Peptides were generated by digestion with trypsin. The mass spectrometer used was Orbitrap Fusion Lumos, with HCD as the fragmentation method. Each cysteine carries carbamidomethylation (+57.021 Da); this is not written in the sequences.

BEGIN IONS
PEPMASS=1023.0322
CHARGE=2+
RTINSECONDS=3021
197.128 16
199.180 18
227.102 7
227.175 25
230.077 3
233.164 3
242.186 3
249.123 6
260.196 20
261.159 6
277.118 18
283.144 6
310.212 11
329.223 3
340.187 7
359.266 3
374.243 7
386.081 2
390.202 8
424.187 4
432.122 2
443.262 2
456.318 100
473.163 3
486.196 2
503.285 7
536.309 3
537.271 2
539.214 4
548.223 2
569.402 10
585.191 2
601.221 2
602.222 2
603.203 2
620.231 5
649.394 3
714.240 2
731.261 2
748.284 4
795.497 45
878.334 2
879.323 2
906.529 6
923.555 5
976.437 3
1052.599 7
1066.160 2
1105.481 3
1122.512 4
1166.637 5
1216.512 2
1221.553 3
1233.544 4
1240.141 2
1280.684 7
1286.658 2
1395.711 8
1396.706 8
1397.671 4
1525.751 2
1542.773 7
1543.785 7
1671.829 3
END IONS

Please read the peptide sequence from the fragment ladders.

Neutral mass 2044.050 Da (precursor m/z 1023.0322, 2+).

From a start of water plus a proton (19.018), the y ions read from the C-terminal end:
y2 260.196: +241.178 = a gap that fits K + L/I (order open)
y3 359.266: +99.070 = V
y4 456.318: +97.052 = P
y5 569.402: +113.084 = L/I
y7 795.497: +226.095 = a gap that fits E + P (order open)
y8 923.555: +128.058 = Q
y9 1052.599: +129.044 = E
y10 1166.637: +114.038 = N
y11 1280.684: +114.047 = N
y12 1395.711: +115.027 = D
y13 1542.773: +147.062 = F
y14 1671.829: +129.056 = E
Gap between the last y ion and the whole peptide (MH+): 373.23 = a gap, not read here

b ladder as read from the N-terminus, with a proton (1.007) as the base:
b2 227.175: +226.168 = a mass that would fit L/I + L/I
b3 374.243: +147.068 = F
b4 503.285: +129.042 = E
b ion 1122.512: +619.227 = a gap, not read here

The steps fix [226.168]FEFDNNEQ[226.095]LPV[241.178], where a mass stands for residues that they leave open. L stands for leucine or isoleucine, which have the same mass.

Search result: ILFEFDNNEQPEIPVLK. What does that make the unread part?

226.168 = IL (calculated 226.168)
226.095 = PE (calculated 226.095)
241.178 = LK (calculated 241.179)
Calculated mass 2044.052 Da; observed 2044.050 Da.

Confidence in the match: confident
Peak annotations: 456.318 y4 | 795.497 y7 | 227.175 b2 | 260.196 y2 | 199.180 a2 | 277.118 internal FE | 197.128 internal PV | 310.212 internal IPV | 569.402 y5 | 1396.706 y12 isotope | 390.202 internal LFE | 1395.711 y12 | 340.187 internal PEI | 1543.785 y13 isotope | 227.102 internal PE | 1280.684 y11 | 1052.599 y9 | 503.285 b4 | 1542.773 y13 | 374.243 b3 | 906.529 y8-NH3 | 249.123 internal FE-CO | 261.159 internal LF | 923.555 y8 | 1166.637 y10 | 424.187 internal FEF | 539.214 internal FEFD | 1122.512 b9 | 1233.544 b10-NH3 | 649.394 internal PEIPVL | 242.186 y2-H2O | 1105.481 b9-NH3 | 1671.829 y14 | 359.266 y3 | 230.077 internal DN | 473.163 internal DNNE | 233.164 internal LF-CO | 536.309 internal PEIPV | 976.437 b8-NH3 | 537.271 internal LFEF | 1525.751 y13-NH3 | 486.196 internal NNEQ